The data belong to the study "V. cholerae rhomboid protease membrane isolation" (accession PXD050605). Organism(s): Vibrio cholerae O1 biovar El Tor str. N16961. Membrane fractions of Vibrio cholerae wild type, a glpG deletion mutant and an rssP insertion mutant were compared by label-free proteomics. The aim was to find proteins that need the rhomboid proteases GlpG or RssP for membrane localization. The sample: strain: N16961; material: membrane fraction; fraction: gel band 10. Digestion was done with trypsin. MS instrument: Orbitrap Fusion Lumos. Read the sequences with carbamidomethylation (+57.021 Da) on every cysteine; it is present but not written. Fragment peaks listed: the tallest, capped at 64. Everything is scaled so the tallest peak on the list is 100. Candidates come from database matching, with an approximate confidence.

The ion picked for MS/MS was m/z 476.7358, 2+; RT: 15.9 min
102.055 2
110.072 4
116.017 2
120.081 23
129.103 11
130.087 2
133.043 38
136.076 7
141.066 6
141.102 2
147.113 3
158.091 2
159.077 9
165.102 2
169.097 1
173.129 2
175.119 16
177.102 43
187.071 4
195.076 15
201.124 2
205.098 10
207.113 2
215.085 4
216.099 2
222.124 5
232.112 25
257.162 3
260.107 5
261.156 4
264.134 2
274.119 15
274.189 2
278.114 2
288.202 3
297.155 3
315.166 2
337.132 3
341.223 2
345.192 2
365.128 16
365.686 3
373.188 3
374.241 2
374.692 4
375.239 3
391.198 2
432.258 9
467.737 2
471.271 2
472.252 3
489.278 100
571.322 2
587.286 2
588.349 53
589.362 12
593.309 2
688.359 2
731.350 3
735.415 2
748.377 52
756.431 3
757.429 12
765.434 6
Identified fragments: 175.119 (y1 +R), 274.189 (y2 +V), 375.239 (y3 +T), 432.258 (y4 +G), 489.278 (y5 +G), 588.349 (y6 +V), 748.377 (y7 +C), 374.692 (y7++), 205.098 (b2 +GF), 365.128 (b3 +C), 158.091 (y1-NH3), 257.162 (y2-NH3), 471.271 (y5-H2O), 472.252 (y5-NH3), 571.322 (y6-NH3), 731.350 (y7-NH3), 365.686 (y7-H2O++), 177.102 (a2), 337.132 (a3), 467.737 (p-H2O++), 141.066 (int(GT-H2O)), 159.077 (int(GT)), 173.129 (int(TV-CO)), 201.124 (int(TV)), 216.099 (int(GGT)), 232.112 (int(CV-CO)), 260.107 (int(CV)), 315.166 (int(VGGT)), 120.081 (immonium F), 133.043 (immonium C(cam))
Interpretation: GFCVGGTVR, probability 0.99
Modifications: only the fixed ones
Molecular formula: C40H65N13O12S
Calculated mass: 951.4596 Da
Intensity explained: 75%
Backbone bonds with an ion: 7 of 8
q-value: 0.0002
Order not shown by the fragments: G1-F2